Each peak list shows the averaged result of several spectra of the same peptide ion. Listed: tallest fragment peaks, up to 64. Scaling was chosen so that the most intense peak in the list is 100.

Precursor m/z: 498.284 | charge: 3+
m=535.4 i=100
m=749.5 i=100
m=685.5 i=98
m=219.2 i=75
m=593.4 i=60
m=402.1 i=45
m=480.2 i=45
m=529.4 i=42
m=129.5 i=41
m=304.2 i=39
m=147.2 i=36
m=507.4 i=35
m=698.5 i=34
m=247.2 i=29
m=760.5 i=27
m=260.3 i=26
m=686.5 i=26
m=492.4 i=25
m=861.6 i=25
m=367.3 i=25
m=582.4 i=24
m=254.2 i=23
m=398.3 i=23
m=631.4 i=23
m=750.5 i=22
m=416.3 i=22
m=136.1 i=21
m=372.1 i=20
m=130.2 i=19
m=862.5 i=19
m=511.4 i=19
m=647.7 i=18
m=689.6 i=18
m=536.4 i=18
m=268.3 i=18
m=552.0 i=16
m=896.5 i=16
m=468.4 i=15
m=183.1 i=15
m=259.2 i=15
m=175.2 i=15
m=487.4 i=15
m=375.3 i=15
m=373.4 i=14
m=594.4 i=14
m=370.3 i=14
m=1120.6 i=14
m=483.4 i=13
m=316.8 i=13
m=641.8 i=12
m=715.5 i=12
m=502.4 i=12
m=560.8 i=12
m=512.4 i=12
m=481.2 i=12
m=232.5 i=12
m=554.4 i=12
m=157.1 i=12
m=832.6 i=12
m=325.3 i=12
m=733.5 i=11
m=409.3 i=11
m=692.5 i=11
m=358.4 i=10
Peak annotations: y1+ at 147.2, y2+ at 260.3, y3+ at 373.4, y4+ at 502.4, y5+ at 631.4, y6+ at 760.5, y7+ at 861.6, y8++ at 480.2, y12++ at 698.5, b5+ at 535.4, b5++ at 268.3, b6++ at 316.8, b7+ at 733.5, b10+ at 1120.6, b10++ at 560.8, b7-H2O+ at 715.5, b7-H2O++ at 358.4, b9-H2O++ at 487.4, b10-H2O++ at 552.0, a2+ at 183.1, a5+ at 507.4, b3+ or b7++ at 367.3, precursor-H2O+++ at 492.4, b5+ isotope at 536.4
Ranking: {"PLRPAPTEEELLK": 0.99}
Molecular formula: C67H113N17O21 | Intensity explained: 36%

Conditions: Origin (species): Zea mays. These are HCD spectra. The fragment scans are low resolution (about ±0.5 m/z).